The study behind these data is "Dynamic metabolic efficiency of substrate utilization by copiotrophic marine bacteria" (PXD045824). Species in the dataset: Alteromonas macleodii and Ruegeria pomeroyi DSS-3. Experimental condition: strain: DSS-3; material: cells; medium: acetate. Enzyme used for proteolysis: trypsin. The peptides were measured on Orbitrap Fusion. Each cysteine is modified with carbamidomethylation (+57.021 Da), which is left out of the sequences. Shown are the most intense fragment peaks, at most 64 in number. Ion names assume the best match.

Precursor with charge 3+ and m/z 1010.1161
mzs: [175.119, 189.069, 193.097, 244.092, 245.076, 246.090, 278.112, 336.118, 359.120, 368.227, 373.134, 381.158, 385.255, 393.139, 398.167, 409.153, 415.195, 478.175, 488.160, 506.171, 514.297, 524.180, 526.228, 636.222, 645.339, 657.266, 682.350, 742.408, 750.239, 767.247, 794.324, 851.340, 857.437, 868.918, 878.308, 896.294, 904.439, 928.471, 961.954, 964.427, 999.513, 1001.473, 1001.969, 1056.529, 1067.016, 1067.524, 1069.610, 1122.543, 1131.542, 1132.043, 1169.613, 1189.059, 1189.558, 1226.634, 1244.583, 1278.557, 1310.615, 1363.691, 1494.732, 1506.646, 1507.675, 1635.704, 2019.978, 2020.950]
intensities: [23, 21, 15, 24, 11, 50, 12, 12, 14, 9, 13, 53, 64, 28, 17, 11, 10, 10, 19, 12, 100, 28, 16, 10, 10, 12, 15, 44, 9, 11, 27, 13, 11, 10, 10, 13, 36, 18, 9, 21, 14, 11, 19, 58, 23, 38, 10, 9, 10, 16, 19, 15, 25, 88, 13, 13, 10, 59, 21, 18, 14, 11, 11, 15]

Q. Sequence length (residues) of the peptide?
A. The peptide is 28 residues long.

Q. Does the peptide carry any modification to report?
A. No, there is none to report.

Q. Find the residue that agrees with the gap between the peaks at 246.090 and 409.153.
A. For a gap of 163.063, the match is tyrosine (Y), with residue mass 163.063.

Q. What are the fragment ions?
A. 175.119 (y1); 385.255 (y3); 514.297 (y4); 742.408 (y6); 857.437 (y7); 928.471 (y8); 999.513 (y9); 1056.529 (y10); 1169.613 (y11); 1226.634 (y12); 1363.691 (y13); 682.350 (y13^2+); 1494.732 (y14); 868.918 (y16^2+); 904.439 (y17^2+); 961.954 (y18^2+); 1067.016 (y20^2+); 1131.542 (y21^2+); 1189.059 (y22^2+); 189.069 (b2); 246.090 (b3); 409.153 (b4); 524.180 (b5); 368.227 (y3-NH3); 1001.473 (y19-H2O^2+); 1001.969 (y19-NH3^2+); 1122.543 (y21-H2O^2+); 506.171 (b5-H2O); 750.239 (b7-NH3); 381.158 (a4); 244.092 (internal DQ); 245.076 (internal DE); 278.112 (internal GGY); 336.118 (internal GYD); 359.120 (internal DQD); 373.134 (internal QDE); 393.139 (internal GGYD); 398.167 (internal PDAN); 488.160 (internal DQDE); 526.228 (internal PDANQ); 657.266 (internal PDANQM); 1067.524 (y20^2+ isotope); 1132.043 (y21^2+ isotope); 1189.558 (y22^2+ isotope)

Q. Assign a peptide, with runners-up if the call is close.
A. MGGYDQDEIPDANQMHGLGAADLDEPLR
How sure: secure, 99%

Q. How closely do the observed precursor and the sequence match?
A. The theoretical value, m/z 1010.1186, yields a relative error of -2.4 ppm.

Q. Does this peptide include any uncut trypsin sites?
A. None were missed.